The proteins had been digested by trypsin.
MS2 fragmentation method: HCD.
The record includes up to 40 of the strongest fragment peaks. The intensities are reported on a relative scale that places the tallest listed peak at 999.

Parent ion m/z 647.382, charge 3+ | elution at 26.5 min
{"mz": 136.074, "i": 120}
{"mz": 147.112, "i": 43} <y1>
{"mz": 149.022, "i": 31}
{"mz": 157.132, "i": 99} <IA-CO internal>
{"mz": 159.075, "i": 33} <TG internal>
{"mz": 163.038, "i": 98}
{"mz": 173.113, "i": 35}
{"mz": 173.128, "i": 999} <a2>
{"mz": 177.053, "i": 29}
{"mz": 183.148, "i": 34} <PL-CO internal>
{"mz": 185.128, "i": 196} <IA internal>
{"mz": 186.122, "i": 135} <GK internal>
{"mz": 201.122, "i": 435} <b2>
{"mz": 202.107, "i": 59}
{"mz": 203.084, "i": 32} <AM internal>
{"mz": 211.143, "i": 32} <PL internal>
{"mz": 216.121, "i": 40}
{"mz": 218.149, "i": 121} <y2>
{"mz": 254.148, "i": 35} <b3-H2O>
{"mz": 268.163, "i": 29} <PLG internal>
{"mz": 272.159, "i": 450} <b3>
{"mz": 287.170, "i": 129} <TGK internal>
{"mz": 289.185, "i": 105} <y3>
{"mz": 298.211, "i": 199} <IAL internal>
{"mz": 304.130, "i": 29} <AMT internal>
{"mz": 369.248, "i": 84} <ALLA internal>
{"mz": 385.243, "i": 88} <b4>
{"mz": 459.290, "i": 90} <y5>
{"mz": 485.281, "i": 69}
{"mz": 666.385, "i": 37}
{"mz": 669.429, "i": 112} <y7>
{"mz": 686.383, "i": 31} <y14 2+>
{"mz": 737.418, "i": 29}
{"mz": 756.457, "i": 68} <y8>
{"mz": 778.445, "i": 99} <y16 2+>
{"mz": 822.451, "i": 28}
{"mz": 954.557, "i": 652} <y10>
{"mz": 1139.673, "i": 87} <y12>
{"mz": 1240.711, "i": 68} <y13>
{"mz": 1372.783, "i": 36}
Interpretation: SIALLAMTGKPTSPLGLAAK 0.99
Modifications: none | Theoretical neutral mass: 1939.1176 Da | Matched intensity: 88% | Backbone bonds with an ion: 13 of 19 | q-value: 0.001 | Observed mass: 1939.124 Da | Residues the ladder does not order: S1-I2, L5-A6, G9-K10, P11-T12, P14-L15, G16-L17